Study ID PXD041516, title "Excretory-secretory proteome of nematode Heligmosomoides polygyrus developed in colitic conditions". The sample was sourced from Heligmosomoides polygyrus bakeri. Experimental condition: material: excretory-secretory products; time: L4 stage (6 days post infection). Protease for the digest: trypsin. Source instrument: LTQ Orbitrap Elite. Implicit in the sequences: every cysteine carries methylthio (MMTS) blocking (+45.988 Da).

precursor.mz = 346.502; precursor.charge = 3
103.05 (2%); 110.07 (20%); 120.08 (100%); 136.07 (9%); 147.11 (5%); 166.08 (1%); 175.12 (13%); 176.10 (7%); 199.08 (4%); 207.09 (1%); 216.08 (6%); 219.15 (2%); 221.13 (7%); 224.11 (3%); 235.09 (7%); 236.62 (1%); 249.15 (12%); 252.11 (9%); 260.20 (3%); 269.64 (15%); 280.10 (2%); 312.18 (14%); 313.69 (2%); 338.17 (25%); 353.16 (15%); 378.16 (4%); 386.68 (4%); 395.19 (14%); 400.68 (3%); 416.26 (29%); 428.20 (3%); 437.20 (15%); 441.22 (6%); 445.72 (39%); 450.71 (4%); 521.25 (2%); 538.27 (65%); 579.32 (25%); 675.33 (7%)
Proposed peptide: FTNHPEHR
Match probability: 99%
Runners-up: none close
PTMs: none
Chemical formula: C45H64N16O13
Matched intensity: 74%
Bond coverage: 7 of 7
Neutral mass: 1036.484 Da
Peptide ends: one end was not made by the enzyme
Stretches of unproven order: none
Marked peaks: 175.12 = y1 +R, 312.18 = y2 +H, 441.22 = y3 +E, 538.27 = y4 +P, 269.64 = y4^2, 675.33 = y5 +H, 338.17 = y5^2, 395.19 = y6^2 +N, 445.72 = y7^2 +T, 521.25 = y4-17, 386.68 = y6-17^2, 437.20 = y7-17^2, 221.13 = a2, 224.11 = int(NH-28), 252.11 = int(NH), 353.16 = int(TNH), 110.07 = imm(H), 120.08 = imm(F)